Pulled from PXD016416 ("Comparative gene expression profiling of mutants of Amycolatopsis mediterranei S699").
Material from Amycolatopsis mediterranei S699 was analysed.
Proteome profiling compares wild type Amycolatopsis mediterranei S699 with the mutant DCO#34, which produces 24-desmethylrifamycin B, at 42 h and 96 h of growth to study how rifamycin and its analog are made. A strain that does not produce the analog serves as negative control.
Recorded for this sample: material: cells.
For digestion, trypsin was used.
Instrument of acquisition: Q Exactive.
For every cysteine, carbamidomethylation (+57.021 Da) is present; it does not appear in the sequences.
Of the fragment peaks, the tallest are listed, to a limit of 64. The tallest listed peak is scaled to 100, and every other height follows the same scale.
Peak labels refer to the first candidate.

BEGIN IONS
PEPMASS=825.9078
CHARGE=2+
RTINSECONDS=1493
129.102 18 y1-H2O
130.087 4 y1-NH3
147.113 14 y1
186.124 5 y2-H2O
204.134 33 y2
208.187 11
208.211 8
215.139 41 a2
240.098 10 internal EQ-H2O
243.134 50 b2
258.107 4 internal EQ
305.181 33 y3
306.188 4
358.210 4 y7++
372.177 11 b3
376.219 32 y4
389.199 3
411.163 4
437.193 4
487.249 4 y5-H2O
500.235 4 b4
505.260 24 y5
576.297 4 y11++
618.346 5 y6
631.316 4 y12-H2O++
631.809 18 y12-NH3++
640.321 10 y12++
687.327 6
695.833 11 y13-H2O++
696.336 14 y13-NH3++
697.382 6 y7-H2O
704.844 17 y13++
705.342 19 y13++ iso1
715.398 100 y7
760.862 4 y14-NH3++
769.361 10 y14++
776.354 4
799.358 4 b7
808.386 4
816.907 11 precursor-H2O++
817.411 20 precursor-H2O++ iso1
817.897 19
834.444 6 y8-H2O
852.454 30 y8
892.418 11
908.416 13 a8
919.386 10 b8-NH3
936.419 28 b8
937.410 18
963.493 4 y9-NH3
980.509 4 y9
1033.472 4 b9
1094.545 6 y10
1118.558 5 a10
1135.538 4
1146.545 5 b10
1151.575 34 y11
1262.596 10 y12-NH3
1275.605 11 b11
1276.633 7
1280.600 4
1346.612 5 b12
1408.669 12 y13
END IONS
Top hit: LEEQGNQHPIEATGK
P(correct): 99%
PTMs: none | Calculated monoisotopic mass: 1649.8009 Da | Error: +0.1 ppm | Share of listed intensity explained: 87%